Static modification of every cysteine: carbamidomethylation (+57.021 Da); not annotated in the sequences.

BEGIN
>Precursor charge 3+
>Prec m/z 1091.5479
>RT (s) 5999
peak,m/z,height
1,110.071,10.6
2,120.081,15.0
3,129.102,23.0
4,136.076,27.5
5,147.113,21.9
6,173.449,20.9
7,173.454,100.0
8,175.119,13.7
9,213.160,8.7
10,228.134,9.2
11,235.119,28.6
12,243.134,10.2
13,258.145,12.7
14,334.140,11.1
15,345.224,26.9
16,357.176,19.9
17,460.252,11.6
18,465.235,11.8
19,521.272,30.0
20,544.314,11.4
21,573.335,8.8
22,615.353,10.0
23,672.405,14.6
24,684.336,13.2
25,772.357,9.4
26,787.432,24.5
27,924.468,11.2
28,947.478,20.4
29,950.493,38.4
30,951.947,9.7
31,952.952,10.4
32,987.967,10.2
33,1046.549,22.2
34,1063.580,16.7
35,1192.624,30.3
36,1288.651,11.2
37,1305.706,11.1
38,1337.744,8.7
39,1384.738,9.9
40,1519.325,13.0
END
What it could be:
#1 STYLVSNPHFVACSVAAYLELYDVIDGIR | probable
Chemical formula: C149H226N36O45S; Calculated monoisotopic mass: 3271.6224 Da; Share of listed intensity explained: 49%; Backbone bonds with an ion: 11 of 28; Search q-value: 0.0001; From protein: Pyruvate-ferredoxin/flavodoxin oxidoreductase (por, A0AA86AQI5); Organism: Sulfurospirillum multivorans
Ions assigned:
y8: 950.49
y10: 1192.62
internal-PH: 235.12
imm Y: 136.08
y3: 345.22
y7: 787.43
y9-NH3: 1046.55
y9: 1063.58
imm F: 120.08
y6: 672.41
y1: 175.12
internal-SVA: 258.15
b4: 465.24
y4: 460.25
y11: 1305.71
b3-H2O: 334.14
imm H: 110.07
internal-LE: 243.13
y5: 573.34
internal-LV: 213.16

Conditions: The study's record names Sulfurospirillum multivorans and Sulfurospirillum cavolei NBRC 109482. Recorded for this sample: material: cells; extract: crude extract, short SDS gel cleanup. The digest was prepared with trypsin. For these measurements the instrument was Orbitrap Fusion and fragmentation was done by HCD.